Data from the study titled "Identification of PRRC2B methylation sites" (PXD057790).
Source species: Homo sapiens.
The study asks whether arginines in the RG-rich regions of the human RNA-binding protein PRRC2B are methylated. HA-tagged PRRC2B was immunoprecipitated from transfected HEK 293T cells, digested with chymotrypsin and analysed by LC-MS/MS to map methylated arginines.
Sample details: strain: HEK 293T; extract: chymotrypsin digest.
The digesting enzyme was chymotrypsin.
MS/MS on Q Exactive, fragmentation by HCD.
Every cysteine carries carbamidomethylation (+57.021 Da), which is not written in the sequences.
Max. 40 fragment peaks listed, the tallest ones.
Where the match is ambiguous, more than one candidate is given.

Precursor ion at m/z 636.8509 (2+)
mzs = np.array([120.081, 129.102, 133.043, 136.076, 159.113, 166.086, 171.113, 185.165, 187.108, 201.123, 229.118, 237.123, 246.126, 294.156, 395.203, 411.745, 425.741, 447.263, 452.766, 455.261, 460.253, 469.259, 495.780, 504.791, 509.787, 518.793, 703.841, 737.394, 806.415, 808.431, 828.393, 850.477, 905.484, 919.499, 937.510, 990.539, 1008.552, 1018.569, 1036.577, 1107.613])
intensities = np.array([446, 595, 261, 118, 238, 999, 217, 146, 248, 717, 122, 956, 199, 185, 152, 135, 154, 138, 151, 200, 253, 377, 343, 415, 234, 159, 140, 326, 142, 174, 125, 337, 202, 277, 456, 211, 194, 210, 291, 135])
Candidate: VGHTKDVLSVAF
Confidence: very strong, 99%
Modifications: none | Monoisotopic mass: 1271.6874 Da | Share of listed intensity explained: 70% | Cleavages seen: 7 of 11 | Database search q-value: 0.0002 | Residues the ladder does not order: V1-H3, K5-V7
Ions assigned: 120.081 immonium F, 129.102 a2, 159.113 int(SV-CO), 166.086 y1, 171.113 int(VA), 187.108 int(SV), 201.123 int(LS), 237.123 y2, 294.156 b3, 395.203 b4, 425.741 b8++, 460.253 b9-H2O++, 469.259 b9++, 509.787 b10-H2O++, 518.793 b10++, 737.394 b7, 850.477 b8, 919.499 b9-H2O, 937.510 b9, 1018.569 b10-H2O, 1036.577 b10, 1107.613 b11